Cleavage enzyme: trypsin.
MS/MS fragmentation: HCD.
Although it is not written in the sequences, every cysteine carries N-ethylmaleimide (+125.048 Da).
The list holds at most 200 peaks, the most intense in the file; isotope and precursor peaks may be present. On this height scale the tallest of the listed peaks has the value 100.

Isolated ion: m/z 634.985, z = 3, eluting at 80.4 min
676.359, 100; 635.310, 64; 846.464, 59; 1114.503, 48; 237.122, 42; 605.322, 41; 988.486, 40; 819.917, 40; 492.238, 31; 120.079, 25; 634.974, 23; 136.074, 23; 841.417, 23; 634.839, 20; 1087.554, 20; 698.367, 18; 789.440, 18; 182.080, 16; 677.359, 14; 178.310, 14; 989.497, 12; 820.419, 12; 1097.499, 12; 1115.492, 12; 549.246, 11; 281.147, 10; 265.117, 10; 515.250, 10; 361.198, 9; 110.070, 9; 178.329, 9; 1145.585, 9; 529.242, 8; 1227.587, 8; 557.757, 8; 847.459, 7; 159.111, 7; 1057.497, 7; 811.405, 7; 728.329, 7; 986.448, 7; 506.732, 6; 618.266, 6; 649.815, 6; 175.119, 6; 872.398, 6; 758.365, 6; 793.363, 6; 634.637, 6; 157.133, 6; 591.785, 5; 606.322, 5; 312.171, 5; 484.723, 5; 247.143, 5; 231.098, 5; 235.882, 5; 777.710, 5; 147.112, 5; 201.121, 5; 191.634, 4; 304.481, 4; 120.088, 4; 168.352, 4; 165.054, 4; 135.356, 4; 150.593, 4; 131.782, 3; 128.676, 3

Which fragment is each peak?
110.07 imm. H; 136.07 imm. Y; 175.12 y1; 237.12 a2; 265.12 b2; 361.20 y2; 484.72 b8-H2O 2+; 492.24 y3; 529.24 b9 2+; 549.25 b10-NH3 2+; 557.76 b10 2+; 605.32 y4; 606.32 y4 isotope; 649.82 b12 2+; 676.36 y5; 677.36 y5 isotope; 698.37 y12 2+; 758.37 b6; 789.44 y6; 811.41 y14-NH3 2+; 819.92 y14 2+; 820.42 y14 2+ isotope; 846.46 y7; 872.40 b7; 986.45 b8; 1114.50 b10; 1145.59 y10; 1227.59 b11

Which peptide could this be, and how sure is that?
{"TYGWHLNNAGIALMWR": "99%"}

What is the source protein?
6-phosphogluconate dehydrogenase, decarboxylating (AAT19DRAFT_15167, A0A2T0A6H7, Rhodotorula toruloides), residues 349 to 364 (other genes whose proteins hold it: 3).

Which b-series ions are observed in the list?
b2, b6, b7, b8, b9, b10, b11 and b12.

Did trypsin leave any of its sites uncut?
None were missed.